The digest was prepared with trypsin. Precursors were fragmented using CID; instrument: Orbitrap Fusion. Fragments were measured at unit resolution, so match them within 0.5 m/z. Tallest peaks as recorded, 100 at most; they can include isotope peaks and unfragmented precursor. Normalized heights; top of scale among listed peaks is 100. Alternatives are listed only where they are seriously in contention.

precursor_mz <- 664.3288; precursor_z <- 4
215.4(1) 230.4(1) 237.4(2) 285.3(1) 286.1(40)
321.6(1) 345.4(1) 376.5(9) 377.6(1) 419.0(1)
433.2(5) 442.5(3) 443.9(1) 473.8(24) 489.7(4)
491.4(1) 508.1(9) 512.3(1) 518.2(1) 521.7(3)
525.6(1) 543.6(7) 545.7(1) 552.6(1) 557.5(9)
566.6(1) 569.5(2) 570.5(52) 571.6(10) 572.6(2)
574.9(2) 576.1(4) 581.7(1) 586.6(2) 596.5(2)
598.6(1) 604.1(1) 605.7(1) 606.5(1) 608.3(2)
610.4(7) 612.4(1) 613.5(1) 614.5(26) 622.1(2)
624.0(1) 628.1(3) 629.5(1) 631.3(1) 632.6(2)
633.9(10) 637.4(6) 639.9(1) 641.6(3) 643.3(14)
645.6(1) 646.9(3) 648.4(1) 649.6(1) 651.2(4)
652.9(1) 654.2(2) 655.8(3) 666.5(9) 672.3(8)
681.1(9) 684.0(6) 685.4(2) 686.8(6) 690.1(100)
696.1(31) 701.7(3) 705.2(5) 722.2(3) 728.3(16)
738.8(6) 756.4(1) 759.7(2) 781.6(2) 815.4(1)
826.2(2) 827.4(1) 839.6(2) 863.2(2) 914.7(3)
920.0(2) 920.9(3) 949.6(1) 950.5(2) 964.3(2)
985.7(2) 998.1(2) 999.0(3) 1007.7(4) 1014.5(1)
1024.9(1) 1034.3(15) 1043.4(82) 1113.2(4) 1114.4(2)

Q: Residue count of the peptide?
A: 20 residues long.

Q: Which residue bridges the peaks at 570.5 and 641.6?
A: Gap: 71.1 | Match: alanine (A) | Residue mass: 71.0

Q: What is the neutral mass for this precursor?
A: Neutral mass: 2653.286 Da; formula: (m/z − 1.00728) × 4.

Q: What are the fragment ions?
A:
m/z 376.5: y1+
m/z 570.5: y3+
m/z 286.1: y3++
m/z 641.6: y4+
m/z 696.1: y10++
m/z 701.7: b11++
m/z 863.2: b13++
m/z 920.9: b14++
m/z 1007.7: b16++
m/z 672.3: b16+++
m/z 1043.4: b17++
m/z 1034.3: b17-H2O++
m/z 690.1: b17-H2O+++
m/z 643.3: b15+++ or y15+++
m/z 728.3: b18+++ or y5+
m/z 377.6: y1+ 13C
m/z 571.6: y3+ 13C

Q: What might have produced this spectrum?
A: (tmt)-DAPVDHLGTEHC(cam)YDSSAPPK(tmt)
How sure: very high, 99%